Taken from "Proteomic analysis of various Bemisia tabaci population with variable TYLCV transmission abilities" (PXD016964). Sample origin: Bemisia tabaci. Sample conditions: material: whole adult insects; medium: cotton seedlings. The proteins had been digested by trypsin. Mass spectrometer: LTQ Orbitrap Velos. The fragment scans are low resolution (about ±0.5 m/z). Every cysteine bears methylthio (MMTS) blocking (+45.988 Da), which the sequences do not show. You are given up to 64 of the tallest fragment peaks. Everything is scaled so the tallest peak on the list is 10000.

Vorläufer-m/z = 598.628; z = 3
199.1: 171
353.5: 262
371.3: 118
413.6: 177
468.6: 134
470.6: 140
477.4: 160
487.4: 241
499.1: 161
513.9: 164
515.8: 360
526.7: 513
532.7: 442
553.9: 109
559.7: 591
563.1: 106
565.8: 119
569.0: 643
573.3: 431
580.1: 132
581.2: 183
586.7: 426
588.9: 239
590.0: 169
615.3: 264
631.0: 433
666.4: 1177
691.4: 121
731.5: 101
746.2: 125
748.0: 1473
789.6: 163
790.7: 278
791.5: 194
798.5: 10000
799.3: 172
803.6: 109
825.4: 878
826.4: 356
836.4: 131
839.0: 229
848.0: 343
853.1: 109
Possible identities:
1. VVTYADN[Deamidated]GHGFEAVVSK | probable, 95%
Matched intensity: 65%
Cleavages seen: 7 of 16
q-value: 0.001
Protein match: Cuticular protein (BEMITA_LOCUS4203, A0A9P0G1F7)
Position in protein: 90-106
Species: Bemisia tabaci
Measured neutral mass: 1792.862 Da
Peak assignments:
199.1: 171 unknown
353.5: 262 unknown
371.3: 118 unknown
413.6: 177 unknown
468.6: 134 unknown
470.6: 140 unknown
477.4: 160 unknown
487.4: 241 y9++
499.1: 161 unknown
513.9: 164 unknown
515.8: 360 y10++
526.7: 513 unknown
532.7: 442 y15+++
553.9: 109 unknown
559.7: 591 unknown
563.1: 106 unknown
565.8: 119 unknown
569.0: 643 unknown
573.3: 431 unknown
580.1: 132 unknown
581.2: 183 unknown
586.7: 426 unknown
588.9: 239 unknown
590.0: 169 unknown
615.3: 264 y6-NH3+
631.0: 433 y12++
666.4: 1177 y13++
691.4: 121 unknown
731.5: 101 unknown
746.2: 125 unknown
748.0: 1473 y14++
789.6: 163 unknown
790.7: 278 unknown
791.5: 194 unknown
798.5: 10000 y15++
799.3: 172 unknown
803.6: 109 unknown
825.4: 878 unknown
826.4: 356 unknown
836.4: 131 unknown
839.0: 229 y16-H2O++
848.0: 343 y16++
853.1: 109 unknown